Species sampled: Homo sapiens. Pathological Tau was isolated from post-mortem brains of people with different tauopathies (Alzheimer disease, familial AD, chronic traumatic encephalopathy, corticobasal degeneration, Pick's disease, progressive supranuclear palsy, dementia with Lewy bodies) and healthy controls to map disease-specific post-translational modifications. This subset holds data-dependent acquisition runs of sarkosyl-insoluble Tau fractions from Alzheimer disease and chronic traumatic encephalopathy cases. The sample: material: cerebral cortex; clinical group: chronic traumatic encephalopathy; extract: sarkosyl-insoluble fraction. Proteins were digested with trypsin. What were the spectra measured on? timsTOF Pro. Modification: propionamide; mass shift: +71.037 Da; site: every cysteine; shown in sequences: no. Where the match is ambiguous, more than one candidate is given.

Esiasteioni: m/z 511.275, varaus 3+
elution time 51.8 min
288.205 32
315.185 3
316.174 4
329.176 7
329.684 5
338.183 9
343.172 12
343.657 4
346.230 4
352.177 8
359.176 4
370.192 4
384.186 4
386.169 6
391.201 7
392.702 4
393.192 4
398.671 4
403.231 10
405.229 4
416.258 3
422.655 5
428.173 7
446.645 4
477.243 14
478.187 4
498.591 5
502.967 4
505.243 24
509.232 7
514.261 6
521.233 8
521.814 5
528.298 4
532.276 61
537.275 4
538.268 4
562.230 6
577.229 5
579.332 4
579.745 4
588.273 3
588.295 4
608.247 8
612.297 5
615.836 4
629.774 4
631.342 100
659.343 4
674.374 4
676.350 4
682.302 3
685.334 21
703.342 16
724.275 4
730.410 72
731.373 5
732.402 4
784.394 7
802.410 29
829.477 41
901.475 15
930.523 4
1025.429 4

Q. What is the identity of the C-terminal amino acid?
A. Arginine (R).

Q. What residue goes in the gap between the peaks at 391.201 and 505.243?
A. The residue mass of asparagine (N) is 114.043, which matches the gap of 114.042.

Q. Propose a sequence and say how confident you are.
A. FKDNPTVVVEDLR (near certain, 99%)

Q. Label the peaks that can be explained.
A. 288.21 y2 | 316.17 y5²⁺ | 343.17 b6-H2O²⁺ | 343.66 b6-NH3²⁺ | 352.18 b6²⁺ | 391.20 b3 | 392.70 b7-H2O²⁺ | 393.19 b7-NH3²⁺ | 403.23 y3 | 505.24 b4 | 514.26 y4-H2O | 532.28 y4 | 631.34 y5 | 685.33 b6-H2O | 703.34 b6 | 730.41 y6 | 784.39 b7-H2O | 802.41 b7 | 829.48 y7 | 901.48 b8 | 930.52 y8

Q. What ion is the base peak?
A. That's y5 at m/z 631.342, in other words the last 5 residues (VEDLR), charge 1+.

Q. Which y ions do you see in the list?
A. y2, y3, y4, y5, y6, y7 and y8.